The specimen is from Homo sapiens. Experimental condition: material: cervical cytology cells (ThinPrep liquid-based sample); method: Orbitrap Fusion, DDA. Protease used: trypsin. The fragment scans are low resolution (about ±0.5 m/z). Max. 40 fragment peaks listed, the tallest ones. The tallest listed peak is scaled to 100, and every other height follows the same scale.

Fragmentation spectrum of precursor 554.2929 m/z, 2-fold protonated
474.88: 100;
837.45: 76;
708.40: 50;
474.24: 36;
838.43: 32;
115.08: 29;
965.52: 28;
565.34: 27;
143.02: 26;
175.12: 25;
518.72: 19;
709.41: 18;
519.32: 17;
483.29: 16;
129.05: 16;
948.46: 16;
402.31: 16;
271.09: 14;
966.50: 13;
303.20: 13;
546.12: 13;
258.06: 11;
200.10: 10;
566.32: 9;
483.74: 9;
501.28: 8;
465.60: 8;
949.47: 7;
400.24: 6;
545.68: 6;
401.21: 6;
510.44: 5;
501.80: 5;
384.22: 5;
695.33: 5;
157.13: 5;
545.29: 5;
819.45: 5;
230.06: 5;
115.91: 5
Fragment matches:
* 115.08 = a2
* 143.02 = b2
* 157.13 = y1-H2O
* 175.12 = y1
* 271.09 = b3
* 303.20 = y2
* 384.22 = y3-H2O
* 400.24 = b4
* 402.31 = y3
* 474.24 = y7-H2O^2
* 483.29 = y7^2
* 518.72 = y8^2
* 545.29 = prec-H2O^2
* 546.12 = prec-NH3^2
* 565.34 = y4
* 566.32 = y4 M+1
* 708.40 = y5
* 709.41 = y5 M+1
* 819.45 = y6-H2O
* 837.45 = y6
* 838.43 = y6 M+1
* 948.46 = y7-NH3
* 949.47 = y7-NH3 M+1
* 965.52 = y7
* 966.50 = y7 M+1
Ranking:
  AAQEE(+14.02)YVKR (confidence 0.90)
Mods: methylation on E5 | Calculated mass: 1106.5720 Da | Mass error: -0.7 ppm | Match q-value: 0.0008 | Protein match: Fructose-bisphosphate aldolase A (ALDOA, P04075) | Taxon: Homo sapiens